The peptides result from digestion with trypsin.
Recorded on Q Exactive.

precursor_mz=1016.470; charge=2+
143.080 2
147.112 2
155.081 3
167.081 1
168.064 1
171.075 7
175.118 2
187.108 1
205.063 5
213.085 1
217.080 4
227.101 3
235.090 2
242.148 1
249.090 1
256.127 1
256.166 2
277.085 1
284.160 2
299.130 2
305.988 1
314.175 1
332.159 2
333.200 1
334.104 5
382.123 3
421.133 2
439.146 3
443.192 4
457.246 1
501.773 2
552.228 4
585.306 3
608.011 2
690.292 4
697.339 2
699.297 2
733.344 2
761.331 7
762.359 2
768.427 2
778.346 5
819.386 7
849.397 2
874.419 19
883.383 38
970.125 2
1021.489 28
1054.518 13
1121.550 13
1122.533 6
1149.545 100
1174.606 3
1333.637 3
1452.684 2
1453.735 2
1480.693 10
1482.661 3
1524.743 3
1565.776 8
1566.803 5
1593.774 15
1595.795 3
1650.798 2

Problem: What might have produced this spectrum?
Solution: FRC(+57.02)PEALFQPSFLGM(+15.99)ES
Confidence in the match: 99%
Also possible: n/a

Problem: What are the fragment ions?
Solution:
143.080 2 n/a
147.112 2 n/a
155.081 3 n/a
167.081 1 n/a
168.064 1 n/a
171.075 7 n/a
175.118 2 n/a
187.108 1 n/a
205.063 5 internal GM(+15.99)
213.085 1 n/a
217.080 4 y2-H2O
227.101 3 internal PE
235.090 2 y2
242.148 1 n/a
249.090 1 internal M(+15.99)E-CO
256.127 1 n/a
256.166 2 n/a
277.085 1 internal M(+15.99)E
284.160 2 n/a
299.130 2 n/a
305.988 1 n/a
314.175 1 n/a
332.159 2 internal PSF
333.200 1 n/a
334.104 5 internal GM(+15.99)E
382.123 3 y3
421.133 2 y4-H2O
439.146 3 y4
443.192 4 n/a
457.246 1 n/a
501.773 2 n/a
552.228 4 y5
585.306 3 n/a
608.011 2 n/a
690.292 4 b5
697.339 2 n/a
699.297 2 y6
733.344 2 a6
761.331 7 b6
762.359 2 n/a
768.427 2 n/a
778.346 5 n/a
819.386 7 y8-CH4SO
849.397 2 n/a
874.419 19 b7
883.383 38 y8
970.125 2 n/a
1021.489 28 b8
1054.518 13 n/a
1121.550 13 a9
1122.533 6 n/a
1149.545 100 b9
1174.606 3 n/a
1333.637 3 b11
1452.684 2 n/a
1453.735 2 n/a
1480.693 10 b12
1482.661 3 n/a
1524.743 3 n/a
1565.776 8 a13
1566.803 5 n/a
1593.774 15 b13
1595.795 3 n/a
1650.798 2 b14

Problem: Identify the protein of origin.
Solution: Actin, cytoplasmic 2 (ACTG1, P63261), residues 255 to 271; the same sequence is also encoded elsewhere (other genes: 1).

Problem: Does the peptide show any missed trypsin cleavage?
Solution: Missed cleavages: 1; C-terminal to R2.